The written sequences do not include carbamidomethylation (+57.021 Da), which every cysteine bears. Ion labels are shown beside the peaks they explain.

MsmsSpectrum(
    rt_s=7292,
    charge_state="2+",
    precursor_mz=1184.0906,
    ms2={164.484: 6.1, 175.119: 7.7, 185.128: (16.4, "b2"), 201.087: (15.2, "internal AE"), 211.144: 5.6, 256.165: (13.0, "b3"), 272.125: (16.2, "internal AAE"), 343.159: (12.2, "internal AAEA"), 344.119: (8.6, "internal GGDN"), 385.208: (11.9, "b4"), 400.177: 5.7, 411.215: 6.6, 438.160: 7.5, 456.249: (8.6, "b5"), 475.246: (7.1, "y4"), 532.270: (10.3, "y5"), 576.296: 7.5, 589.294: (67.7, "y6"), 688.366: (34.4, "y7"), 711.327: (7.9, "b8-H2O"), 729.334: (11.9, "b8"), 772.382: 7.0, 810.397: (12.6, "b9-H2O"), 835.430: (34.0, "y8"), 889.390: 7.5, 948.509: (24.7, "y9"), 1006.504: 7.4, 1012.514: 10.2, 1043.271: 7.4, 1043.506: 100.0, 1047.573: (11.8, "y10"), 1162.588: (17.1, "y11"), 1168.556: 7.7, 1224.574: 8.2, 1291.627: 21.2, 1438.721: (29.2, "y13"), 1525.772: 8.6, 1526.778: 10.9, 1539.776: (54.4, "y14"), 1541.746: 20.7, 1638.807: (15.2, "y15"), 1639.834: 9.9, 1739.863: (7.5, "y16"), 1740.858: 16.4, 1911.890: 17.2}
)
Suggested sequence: LAAEAGDTVTFEDVLFVGGDNVK
Estimated confidence: 0.99
PTMs: none; Cleavages seen: 16 of 22; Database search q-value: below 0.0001; Protein match: Large ribosomal subunit protein bL21 (rplU, A0ABN3ZBU0); Protein's organism: Bacillus atrophaeus; Neutral mass: 2366.167 Da; Residues whose order the peaks leave open: L1-A2, G6-D7, F11-E12, D20-K23

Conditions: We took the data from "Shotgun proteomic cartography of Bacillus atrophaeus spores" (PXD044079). Biological source: Bacillus atrophaeus ATCC 9372. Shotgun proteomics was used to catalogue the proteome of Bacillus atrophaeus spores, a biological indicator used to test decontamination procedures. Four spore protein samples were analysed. Sample details: strain: ATCC 9372; material: spores; extract: SDS-PAGE single band, trypsin digest. Enzymatic digestion was performed using trypsin. The instrument used was Q Exactive HF.